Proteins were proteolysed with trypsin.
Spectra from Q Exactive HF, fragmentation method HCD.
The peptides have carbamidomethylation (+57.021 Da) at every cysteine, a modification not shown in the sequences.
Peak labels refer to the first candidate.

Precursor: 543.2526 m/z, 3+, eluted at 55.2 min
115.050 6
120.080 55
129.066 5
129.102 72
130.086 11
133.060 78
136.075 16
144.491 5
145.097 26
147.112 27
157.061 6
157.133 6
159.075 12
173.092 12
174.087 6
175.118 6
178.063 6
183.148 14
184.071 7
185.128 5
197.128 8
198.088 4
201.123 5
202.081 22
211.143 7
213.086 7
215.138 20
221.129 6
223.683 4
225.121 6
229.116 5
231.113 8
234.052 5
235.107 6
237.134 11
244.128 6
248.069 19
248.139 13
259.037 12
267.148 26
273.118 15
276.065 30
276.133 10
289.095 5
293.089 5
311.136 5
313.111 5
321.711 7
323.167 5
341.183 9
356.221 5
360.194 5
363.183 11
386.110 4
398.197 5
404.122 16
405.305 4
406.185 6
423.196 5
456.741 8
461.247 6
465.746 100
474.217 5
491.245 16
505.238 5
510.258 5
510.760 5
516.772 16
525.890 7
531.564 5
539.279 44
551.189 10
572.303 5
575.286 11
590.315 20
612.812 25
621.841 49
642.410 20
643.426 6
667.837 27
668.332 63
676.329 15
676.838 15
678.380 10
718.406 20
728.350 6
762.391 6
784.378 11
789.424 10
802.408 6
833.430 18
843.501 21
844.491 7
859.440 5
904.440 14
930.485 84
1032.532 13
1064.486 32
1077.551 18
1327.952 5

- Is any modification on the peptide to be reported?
  Modifications to report: none.

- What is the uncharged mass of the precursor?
  1626.736 Da, found by subtracting 1.00728 from the m/z and multiplying the difference by 3.

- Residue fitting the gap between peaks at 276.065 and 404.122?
  Observed difference: 128.057. Matching residue: glutamine (Q). Residue mass: 128.059.

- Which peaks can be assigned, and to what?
  465.75 is y(8)++, 930.49 is y(8), 129.10 is y(1)-H2O, 668.33 is y(11)-NH3++, 120.08 is imm F, 539.28 is y(9)++, 276.07 is b(2), 667.84 is y(11)-H2O++, 147.11 is y(1), 612.81 is y(10)++, 718.41 is y(6), 590.32 is y(5), 248.07 is a(2), 1077.55 is y(9), 833.43 is y(7), 404.12 is b(3), 491.25 is y(4), 676.84 is y(11)++, 248.14 is int QF-CO, 173.09 is y(3)-H2O++, 363.18 is y(3), 130.09 is y(1)-NH3, 276.13 is int QF, 551.19 is b(4), 341.18 is int PDK, 456.74 is y(8)-H2O++, 213.09 is int PD, 244.13 is int DK, 289.10 is int CQ, 474.22 is y(4)-NH3, 572.30 is y(5)-H2O, 386.11 is b(3)-H2O

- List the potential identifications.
  DCQFFPDKVQSEK
Est. probability: 0.99

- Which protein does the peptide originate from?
  Calcium-activated chloride channel regulator 4A (Clca4a, Q6Q473, Mus musculus), residues 223 to 235 (shared; other genes: 1).

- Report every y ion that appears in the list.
  y1, y3, y4, y5, y6, y7, y8, y9, y10 and y11.